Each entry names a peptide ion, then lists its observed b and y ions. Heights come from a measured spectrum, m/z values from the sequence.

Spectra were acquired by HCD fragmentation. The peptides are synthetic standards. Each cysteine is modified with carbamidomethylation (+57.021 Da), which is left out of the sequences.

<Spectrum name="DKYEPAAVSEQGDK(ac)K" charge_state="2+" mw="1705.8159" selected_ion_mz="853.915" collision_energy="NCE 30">
<ms2>
  <peak mz="147.1128" intensity="0.05" assignment="y1"/>
  <peak mz="244.1292" intensity="0.17" assignment="b2"/>
  <peak mz="317.2183" intensity="0.23" assignment="y2"/>
  <peak mz="407.1925" intensity="0.21" assignment="b3"/>
  <peak mz="489.2668" intensity="0.05" assignment="y4"/>
  <peak mz="536.2351" intensity="0.41" assignment="b4"/>
  <peak mz="586.3013" intensity="0.13" assignment="y11^2"/>
  <peak mz="617.3253" intensity="0.04" assignment="y5"/>
  <peak mz="633.2878" intensity="0.03" assignment="b5"/>
  <peak mz="746.3679" intensity="0.04" assignment="y6"/>
  <peak mz="796.4017" intensity="0.04" assignment="y14^2"/>
  <peak mz="833.4000" intensity="0.32" assignment="y7"/>
  <peak mz="874.4305" intensity="0.10" assignment="b8"/>
  <peak mz="932.4683" intensity="0.13" assignment="y8"/>
  <peak mz="1003.5055" intensity="0.12" assignment="y9"/>
  <peak mz="1074.5426" intensity="0.04" assignment="y10"/>
  <peak mz="1171.5953" intensity="1.00" assignment="y11"/>
  <peak mz="1300.6379" intensity="0.13" assignment="y12"/>
  <peak mz="1390.6121" intensity="0.03" assignment="b13"/>
  <peak mz="1463.7013" intensity="0.14" assignment="y13"/>
</ms2>
</Spectrum>

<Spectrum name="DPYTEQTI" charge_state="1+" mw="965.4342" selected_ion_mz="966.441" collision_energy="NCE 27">
<ms2>
  <peak mz="132.1019" intensity="0.08" assignment="y1"/>
  <peak mz="213.0870" intensity="0.25" assignment="b2"/>
  <peak mz="233.1496" intensity="0.10" assignment="y2"/>
  <peak mz="361.2082" intensity="0.24" assignment="y3"/>
  <peak mz="376.1503" intensity="0.70" assignment="b3"/>
  <peak mz="477.1980" intensity="0.81" assignment="b4"/>
  <peak mz="490.2508" intensity="0.06" assignment="y4"/>
  <peak mz="591.2985" intensity="0.14" assignment="y5"/>
  <peak mz="606.2406" intensity="0.73" assignment="b5"/>
  <peak mz="734.2991" intensity="1.00" assignment="b6"/>
  <peak mz="754.3618" intensity="0.05" assignment="y6"/>
  <peak mz="835.3469" intensity="0.72" assignment="b7"/>
  <peak mz="851.4146" intensity="0.06" assignment="y7"/>
</ms2>
</Spectrum>

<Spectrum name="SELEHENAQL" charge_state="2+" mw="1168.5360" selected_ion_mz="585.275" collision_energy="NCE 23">
<ms2>
  <peak mz="132.1019" intensity="0.24" assignment="y1"/>
  <peak mz="217.0819" intensity="0.42" assignment="b2"/>
  <peak mz="260.1605" intensity="0.23" assignment="y2"/>
  <peak mz="330.1660" intensity="0.07" assignment="b3"/>
  <peak mz="331.1976" intensity="0.06" assignment="y3"/>
  <peak mz="420.1801" intensity="0.09" assignment="b7^2"/>
  <peak mz="455.6987" intensity="0.63" assignment="b8^2"/>
  <peak mz="459.2086" intensity="0.03" assignment="b4"/>
  <peak mz="477.2380" intensity="0.03" assignment="y8^2"/>
  <peak mz="519.7280" intensity="1.00" assignment="b9^2"/>
  <peak mz="596.2675" intensity="0.05" assignment="b5"/>
  <peak mz="711.3420" intensity="0.09" assignment="y6"/>
  <peak mz="725.3101" intensity="0.08" assignment="b6"/>
  <peak mz="839.3530" intensity="0.37" assignment="b7"/>
  <peak mz="910.3901" intensity="0.98" assignment="b8"/>
  <peak mz="953.4687" intensity="0.17" assignment="y8"/>
  <peak mz="1038.4487" intensity="0.61" assignment="b9"/>
</ms2>
</Spectrum>

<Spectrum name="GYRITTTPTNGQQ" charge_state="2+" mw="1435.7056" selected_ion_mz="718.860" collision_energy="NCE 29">
<ms2>
  <peak mz="147.0764" intensity="0.68" assignment="y1"/>
  <peak mz="275.1350" intensity="0.09" assignment="y2"/>
  <peak mz="332.1565" intensity="0.07" assignment="y3"/>
  <peak mz="377.1932" intensity="0.14" assignment="b3"/>
  <peak mz="446.1994" intensity="0.06" assignment="y4"/>
  <peak mz="490.2773" intensity="0.07" assignment="b4"/>
  <peak mz="496.2640" intensity="0.03" assignment="b9^2"/>
  <peak mz="547.2471" intensity="0.05" assignment="y5"/>
  <peak mz="581.7962" intensity="0.09" assignment="b11^2"/>
  <peak mz="591.3250" intensity="0.13" assignment="b5"/>
  <peak mz="644.2998" intensity="0.61" assignment="y6"/>
  <peak mz="645.8255" intensity="0.06" assignment="b12^2"/>
  <peak mz="692.3726" intensity="0.19" assignment="b6"/>
  <peak mz="745.3475" intensity="0.08" assignment="y7"/>
  <peak mz="793.4203" intensity="1.00" assignment="b7"/>
  <peak mz="991.5208" intensity="0.19" assignment="b9"/>
  <peak mz="1105.5636" intensity="0.27" assignment="b10"/>
  <peak mz="1162.5851" intensity="0.17" assignment="b11"/>
  <peak mz="1290.6437" intensity="0.27" assignment="b12"/>
</ms2>
</Spectrum>

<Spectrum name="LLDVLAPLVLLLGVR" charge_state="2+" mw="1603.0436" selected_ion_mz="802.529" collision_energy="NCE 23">
<ms2>
  <peak mz="227.1754" intensity="0.07" assignment="b2"/>
  <peak mz="331.2088" intensity="0.06" assignment="y3"/>
  <peak mz="342.2024" intensity="0.15" assignment="b3"/>
  <peak mz="441.2708" intensity="0.27" assignment="b4"/>
  <peak mz="444.2929" intensity="0.02" assignment="y4"/>
  <peak mz="490.3368" intensity="0.03" assignment="y9^2"/>
  <peak mz="554.3548" intensity="0.23" assignment="b5"/>
  <peak mz="557.3770" intensity="0.05" assignment="y5"/>
  <peak mz="625.3920" intensity="0.46" assignment="b6"/>
  <peak mz="670.4610" intensity="0.03" assignment="y6"/>
  <peak mz="769.5294" intensity="0.02" assignment="y7"/>
  <peak mz="934.5972" intensity="0.02" assignment="b9"/>
  <peak mz="979.6663" intensity="1.00" assignment="y9"/>
  <peak mz="1047.6813" intensity="0.02" assignment="b10"/>
  <peak mz="1050.7034" intensity="0.46" assignment="y10"/>
  <peak mz="1163.7875" intensity="0.28" assignment="y11"/>
  <peak mz="1262.8558" intensity="0.04" assignment="y12"/>
  <peak mz="1377.8828" intensity="0.11" assignment="y13"/>
</ms2>
</Spectrum>

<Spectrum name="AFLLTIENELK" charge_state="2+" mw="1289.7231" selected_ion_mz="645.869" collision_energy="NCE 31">
<ms2>
  <peak mz="147.1128" intensity="0.05" assignment="y1"/>
  <peak mz="219.1128" intensity="0.81" assignment="b2"/>
  <peak mz="260.1969" intensity="0.07" assignment="y2"/>
  <peak mz="332.1969" intensity="0.56" assignment="b3"/>
  <peak mz="389.2395" intensity="0.03" assignment="y3"/>
  <peak mz="445.2809" intensity="0.04" assignment="b4"/>
  <peak mz="503.2824" intensity="0.13" assignment="y4"/>
  <peak mz="546.3286" intensity="0.03" assignment="b5"/>
  <peak mz="632.3250" intensity="0.23" assignment="y5"/>
  <peak mz="745.4091" intensity="0.30" assignment="y6"/>
  <peak mz="846.4567" intensity="1.00" assignment="y7"/>
  <peak mz="959.5408" intensity="0.67" assignment="y8"/>
  <peak mz="1072.6249" intensity="0.30" assignment="y9"/>
</ms2>
</Spectrum>

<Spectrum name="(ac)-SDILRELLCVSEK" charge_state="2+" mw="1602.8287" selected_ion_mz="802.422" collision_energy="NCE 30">
<ms2>
  <peak mz="147.1128" intensity="0.57" assignment="y1"/>
  <peak mz="276.1554" intensity="0.28" assignment="y2"/>
  <peak mz="358.1609" intensity="0.21" assignment="b3"/>
  <peak mz="363.1874" intensity="1.00" assignment="y3"/>
  <peak mz="435.2400" intensity="0.08" assignment="b7^2"/>
  <peak mz="462.2558" intensity="0.26" assignment="y4"/>
  <peak mz="471.2449" intensity="0.05" assignment="b4"/>
  <peak mz="491.7820" intensity="0.08" assignment="b8^2"/>
  <peak mz="567.3028" intensity="0.03" assignment="y9^2"/>
  <peak mz="571.7974" intensity="0.08" assignment="b9^2"/>
  <peak mz="622.2865" intensity="0.44" assignment="y5"/>
  <peak mz="623.8448" intensity="0.04" assignment="y10^2"/>
  <peak mz="627.3461" intensity="0.12" assignment="b5"/>
  <peak mz="664.8476" intensity="0.08" assignment="b11^2"/>
  <peak mz="680.3868" intensity="0.87" assignment="y11^2"/>
  <peak mz="735.3705" intensity="0.23" assignment="y6"/>
  <peak mz="737.9003" intensity="0.06" assignment="y12^2"/>
  <peak mz="756.3887" intensity="0.17" assignment="b6"/>
  <peak mz="848.4546" intensity="0.07" assignment="y7"/>
  <peak mz="869.4727" intensity="0.38" assignment="b7"/>
  <peak mz="977.4972" intensity="0.09" assignment="y8"/>
  <peak mz="982.5568" intensity="0.85" assignment="b8"/>
  <peak mz="1133.5983" intensity="0.07" assignment="y9"/>
  <peak mz="1142.5874" intensity="0.54" assignment="b9"/>
  <peak mz="1241.6559" intensity="0.45" assignment="b10"/>
  <peak mz="1246.6824" intensity="0.05" assignment="y10"/>
  <peak mz="1328.6879" intensity="0.31" assignment="b11"/>
  <peak mz="1457.7305" intensity="0.42" assignment="b12"/>
</ms2>
</Spectrum>

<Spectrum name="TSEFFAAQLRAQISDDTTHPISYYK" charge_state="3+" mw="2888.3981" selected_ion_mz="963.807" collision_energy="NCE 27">
<ms2>
  <peak mz="147.1128" intensity="0.11" assignment="y1"/>
  <peak mz="189.0870" intensity="0.26" assignment="b2"/>
  <peak mz="310.1761" intensity="0.11" assignment="y2"/>
  <peak mz="318.1296" intensity="0.47" assignment="b3"/>
  <peak mz="465.1980" intensity="0.32" assignment="b4"/>
  <peak mz="555.2849" intensity="0.11" assignment="y9^2"/>
  <peak mz="560.2715" intensity="0.16" assignment="y4"/>
  <peak mz="612.7984" intensity="0.11" assignment="y10^2"/>
  <peak mz="713.8279" intensity="0.11" assignment="y12^2"/>
  <peak mz="770.4083" intensity="0.63" assignment="y6"/>
  <peak mz="947.9683" intensity="0.16" assignment="y16^2"/>
  <peak mz="1004.5104" intensity="0.11" assignment="y17^2"/>
  <peak mz="1060.5059" intensity="0.21" assignment="b19^2"/>
  <peak mz="1068.5397" intensity="0.26" assignment="y18^2"/>
  <peak mz="1104.0582" intensity="0.68" assignment="y19^2"/>
  <peak mz="1109.5626" intensity="0.16" assignment="y9"/>
  <peak mz="1139.5768" intensity="0.89" assignment="y20^2"/>
  <peak mz="1151.5844" intensity="0.16" assignment="b10"/>
  <peak mz="1213.1110" intensity="1.00" assignment="y21^2"/>
  <peak mz="1222.6215" intensity="0.11" assignment="b11"/>
  <peak mz="1224.5895" intensity="0.16" assignment="y10"/>
  <peak mz="1286.6451" intensity="0.47" assignment="y22^2"/>
  <peak mz="1350.6801" intensity="0.16" assignment="b12"/>
  <peak mz="1351.1665" intensity="0.16" assignment="y23^2"/>
  <peak mz="1426.6486" intensity="0.16" assignment="y12"/>
</ms2>
</Spectrum>

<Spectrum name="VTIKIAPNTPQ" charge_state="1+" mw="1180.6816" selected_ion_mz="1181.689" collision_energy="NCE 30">
<ms2>
  <peak mz="147.0764" intensity="0.16" assignment="y1"/>
  <peak mz="244.1292" intensity="0.50" assignment="y2"/>
  <peak mz="314.2074" intensity="0.08" assignment="b3"/>
  <peak mz="345.1768" intensity="0.16" assignment="y3"/>
  <peak mz="442.3024" intensity="0.12" assignment="b4"/>
  <peak mz="555.3865" intensity="0.49" assignment="b5"/>
  <peak mz="556.2725" intensity="0.79" assignment="y5"/>
  <peak mz="626.4236" intensity="1.00" assignment="b6"/>
  <peak mz="627.3097" intensity="0.52" assignment="y6"/>
  <peak mz="868.4887" intensity="0.15" assignment="y8"/>
  <peak mz="938.5670" intensity="0.28" assignment="b9"/>
</ms2>
</Spectrum>

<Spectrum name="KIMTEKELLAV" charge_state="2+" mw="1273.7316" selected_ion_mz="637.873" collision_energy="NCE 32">
<ms2>
  <peak mz="118.0863" intensity="0.47" assignment="y1"/>
  <peak mz="189.1234" intensity="1.00" assignment="y2"/>
  <peak mz="242.1863" intensity="0.33" assignment="b2"/>
  <peak mz="302.2074" intensity="0.07" assignment="y3"/>
  <peak mz="373.2268" intensity="0.40" assignment="b3"/>
  <peak mz="430.7310" intensity="0.17" assignment="b7^2"/>
  <peak mz="474.2745" intensity="0.07" assignment="b4"/>
  <peak mz="487.2730" intensity="0.43" assignment="b8^2"/>
  <peak mz="543.8150" intensity="0.20" assignment="b9^2"/>
  <peak mz="579.3336" intensity="0.17" assignment="b10^2"/>
  <peak mz="603.3171" intensity="0.37" assignment="b5"/>
  <peak mz="672.4291" intensity="0.13" assignment="y6"/>
  <peak mz="731.4120" intensity="0.23" assignment="b6"/>
  <peak mz="860.4546" intensity="0.40" assignment="b7"/>
  <peak mz="902.5193" intensity="0.20" assignment="y8"/>
  <peak mz="973.5387" intensity="0.77" assignment="b8"/>
  <peak mz="1033.5598" intensity="0.50" assignment="y9"/>
  <peak mz="1086.6228" intensity="0.47" assignment="b9"/>
  <peak mz="1146.6439" intensity="0.17" assignment="y10"/>
  <peak mz="1157.6599" intensity="0.10" assignment="b10"/>
</ms2>
</Spectrum>